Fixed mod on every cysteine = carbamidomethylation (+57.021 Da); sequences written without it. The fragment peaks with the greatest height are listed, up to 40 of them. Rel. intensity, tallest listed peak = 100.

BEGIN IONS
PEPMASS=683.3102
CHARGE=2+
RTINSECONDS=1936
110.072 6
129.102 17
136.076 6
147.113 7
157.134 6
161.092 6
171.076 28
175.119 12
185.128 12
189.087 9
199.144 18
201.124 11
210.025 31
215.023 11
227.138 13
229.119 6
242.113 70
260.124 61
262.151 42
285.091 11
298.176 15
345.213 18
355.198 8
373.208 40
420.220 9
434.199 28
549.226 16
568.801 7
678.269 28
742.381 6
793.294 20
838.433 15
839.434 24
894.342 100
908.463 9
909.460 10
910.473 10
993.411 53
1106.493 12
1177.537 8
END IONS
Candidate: STALVTDEN[Deamidated]GDSR
Probability: 99%
PTMs: deamidation on N9
Molecular formula: C53H88N16O26
Error: +0.2 ppm
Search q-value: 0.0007
Species: Ectocarpus siliculosus
Precursor neutral mass: 1364.606 Da
Order taken from the database: S1-T2, G10-D11
Explained peaks: 894.342 y8, 242.113 b3-H2O, 260.124 b3, 993.411 y9, 262.151 y2, 373.208 b4, 678.269 y6, 434.199 y4, 171.076 b2-H2O, 793.294 y7, 345.213 a4, 549.226 y5, 1106.493 y10, 175.119 y1, 185.128 AL internal, 201.124 VT internal, 189.087 b2, 355.198 b4-H2O, 1177.537 y11, 161.092 a2, 157.134 AL-CO internal

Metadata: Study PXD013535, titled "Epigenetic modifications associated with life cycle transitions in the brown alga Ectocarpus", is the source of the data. The analysed material came from Ectocarpus siliculosus. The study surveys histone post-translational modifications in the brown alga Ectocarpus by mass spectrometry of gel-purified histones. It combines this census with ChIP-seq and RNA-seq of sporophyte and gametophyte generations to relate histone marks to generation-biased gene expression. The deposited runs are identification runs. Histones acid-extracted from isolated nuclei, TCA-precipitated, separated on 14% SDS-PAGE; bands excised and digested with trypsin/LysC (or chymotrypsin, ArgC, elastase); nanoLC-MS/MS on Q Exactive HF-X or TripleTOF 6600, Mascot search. Experimental condition: strain: Ec32; material: histones from isolated nuclei; extract: acid-extracted histones, SDS-PAGE gel band, protease digest. The proteins had been digested by trypsin. Setup: Q Exactive HF-X, HCD.